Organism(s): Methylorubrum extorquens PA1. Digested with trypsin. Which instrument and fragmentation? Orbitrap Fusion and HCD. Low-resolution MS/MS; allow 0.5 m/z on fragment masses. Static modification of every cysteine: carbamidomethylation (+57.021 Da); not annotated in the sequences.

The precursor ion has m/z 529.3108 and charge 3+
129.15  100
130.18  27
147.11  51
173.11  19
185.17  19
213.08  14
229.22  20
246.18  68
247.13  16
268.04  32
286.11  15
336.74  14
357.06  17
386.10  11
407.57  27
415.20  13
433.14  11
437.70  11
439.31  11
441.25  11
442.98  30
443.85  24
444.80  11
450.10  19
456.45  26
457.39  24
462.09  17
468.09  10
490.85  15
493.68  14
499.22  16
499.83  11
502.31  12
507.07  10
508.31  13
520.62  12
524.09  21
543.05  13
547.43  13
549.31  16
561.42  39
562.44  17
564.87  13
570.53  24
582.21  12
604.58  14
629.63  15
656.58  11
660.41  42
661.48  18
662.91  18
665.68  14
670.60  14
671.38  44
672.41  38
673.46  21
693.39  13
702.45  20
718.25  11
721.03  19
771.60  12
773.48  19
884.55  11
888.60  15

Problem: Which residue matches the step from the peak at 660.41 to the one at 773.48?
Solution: With a residue mass of 113.08, leucine or isoleucine (L/I) matches the gap of 113.07.

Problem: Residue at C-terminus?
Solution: Residue: lysine (K).

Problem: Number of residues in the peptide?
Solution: It has 14 residues.

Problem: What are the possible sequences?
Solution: KQAELKDIVVTDVK (99%)

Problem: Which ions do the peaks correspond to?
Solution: 129.15 -> y1-H2O or b2²⁺; 246.18 -> y2; 147.11 -> y1; 660.41 -> y6; 561.42 -> y5; 773.48 -> y7; 661.48 -> y6 13C; 562.44 -> y5 13C; 888.60 -> y8; 665.68 -> y12²⁺

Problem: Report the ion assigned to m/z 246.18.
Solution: Peak at m/z 246.18, assigned y2: the last 2 residues (VK), charge 1+.

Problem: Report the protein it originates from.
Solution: RNA polymerase sigma factor RpoD (rpoD, A0A2N9AYB8), residues 297 to 310.